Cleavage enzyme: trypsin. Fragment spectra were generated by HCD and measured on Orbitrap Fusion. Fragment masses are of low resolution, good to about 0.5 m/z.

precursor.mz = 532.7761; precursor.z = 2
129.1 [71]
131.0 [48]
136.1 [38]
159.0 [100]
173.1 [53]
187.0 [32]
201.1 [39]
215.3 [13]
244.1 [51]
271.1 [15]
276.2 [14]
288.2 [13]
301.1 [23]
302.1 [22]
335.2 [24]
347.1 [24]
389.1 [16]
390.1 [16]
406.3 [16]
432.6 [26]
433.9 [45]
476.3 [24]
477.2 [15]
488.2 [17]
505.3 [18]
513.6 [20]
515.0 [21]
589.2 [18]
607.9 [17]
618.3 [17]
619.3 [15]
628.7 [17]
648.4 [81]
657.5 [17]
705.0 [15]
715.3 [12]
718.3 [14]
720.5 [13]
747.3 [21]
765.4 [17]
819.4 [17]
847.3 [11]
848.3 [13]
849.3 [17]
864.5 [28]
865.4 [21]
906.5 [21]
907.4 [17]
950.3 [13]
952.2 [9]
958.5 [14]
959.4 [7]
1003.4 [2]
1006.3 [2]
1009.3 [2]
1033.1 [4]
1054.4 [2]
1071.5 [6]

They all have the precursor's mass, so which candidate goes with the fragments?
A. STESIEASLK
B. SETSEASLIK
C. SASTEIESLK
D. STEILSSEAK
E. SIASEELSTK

Choose C, SASTEIESLK.

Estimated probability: 0.99
Fragment assignments:
- 129.1: y1-18
- 131.0: a2
- 159.0: b2
- 347.1: b4 or y3
- 476.3: y4
- 589.2: y5 or b6
- 718.3: y6 or b7
- 819.4: y7
- 906.5: y8